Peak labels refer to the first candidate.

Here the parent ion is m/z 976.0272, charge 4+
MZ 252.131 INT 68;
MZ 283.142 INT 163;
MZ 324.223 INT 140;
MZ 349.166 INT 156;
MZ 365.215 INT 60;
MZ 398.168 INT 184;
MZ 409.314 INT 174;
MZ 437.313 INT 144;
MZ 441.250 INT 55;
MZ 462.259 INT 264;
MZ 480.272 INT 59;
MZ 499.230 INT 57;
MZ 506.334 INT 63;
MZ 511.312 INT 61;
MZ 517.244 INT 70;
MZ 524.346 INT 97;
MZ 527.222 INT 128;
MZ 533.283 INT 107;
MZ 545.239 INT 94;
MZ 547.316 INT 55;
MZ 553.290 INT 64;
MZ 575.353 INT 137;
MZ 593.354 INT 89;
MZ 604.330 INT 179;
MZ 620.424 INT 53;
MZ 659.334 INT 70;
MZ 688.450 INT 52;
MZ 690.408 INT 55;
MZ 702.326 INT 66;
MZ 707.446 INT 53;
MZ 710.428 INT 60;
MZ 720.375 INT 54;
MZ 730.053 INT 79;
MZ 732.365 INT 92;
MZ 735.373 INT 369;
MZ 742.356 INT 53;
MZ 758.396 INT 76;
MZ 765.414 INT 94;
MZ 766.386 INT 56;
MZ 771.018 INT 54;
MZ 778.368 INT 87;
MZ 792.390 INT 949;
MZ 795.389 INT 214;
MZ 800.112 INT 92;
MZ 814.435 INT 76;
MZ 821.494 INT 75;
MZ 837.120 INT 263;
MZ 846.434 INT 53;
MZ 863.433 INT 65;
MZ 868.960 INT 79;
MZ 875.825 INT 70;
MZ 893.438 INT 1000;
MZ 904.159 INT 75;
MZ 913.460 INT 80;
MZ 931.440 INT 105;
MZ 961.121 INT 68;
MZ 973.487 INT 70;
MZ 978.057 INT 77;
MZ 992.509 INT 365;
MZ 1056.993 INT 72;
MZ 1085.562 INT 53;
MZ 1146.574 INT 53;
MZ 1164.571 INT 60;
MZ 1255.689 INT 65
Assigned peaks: {"349.166": "y3", "462.259": "y4", "533.283": "y5", "604.330": "y6", "735.373": "y7", "792.390": "y8", "893.438": "y9", "992.509": "y10", "553.290": "y11++", "398.168": "b3", "545.239": "b4", "527.222": "b4-H2O", "283.142": "a2", "517.244": "a4", "437.313": "int(LPLI)", "524.346": "int(PLIIS)"}
Best match: YFSFPGELLMRMLQM[+15.9949]LVLPLIISSLVTGMAALDSK
Probability correct: 30%
Lower-ranked matches: YFSFPGELLM[+15.9949]RMLQMLVLPLIISSLVTGMAALDSK - 30%; YFSFPGELLMRM[+15.9949]LQMLVLPLIISSLVTGMAALDSK - 25%
Localization is not certain.
Protein: Excitatory amino acid transporter 1 (Slc1a3, P24942)
Residues: 80-114
Species: Rattus norvegicus

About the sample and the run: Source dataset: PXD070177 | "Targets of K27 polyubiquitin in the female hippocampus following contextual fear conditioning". Sample: Rattus norvegicus. Sample details: strain: Sprague-Dawley; material: dorsal hippocampus CA1; extract: K27 polyubiquitin immunoprecipitation; sex: female. The peptides come from proteins digested with trypsin. Recorded on Bruker Daltonics timsTOF series.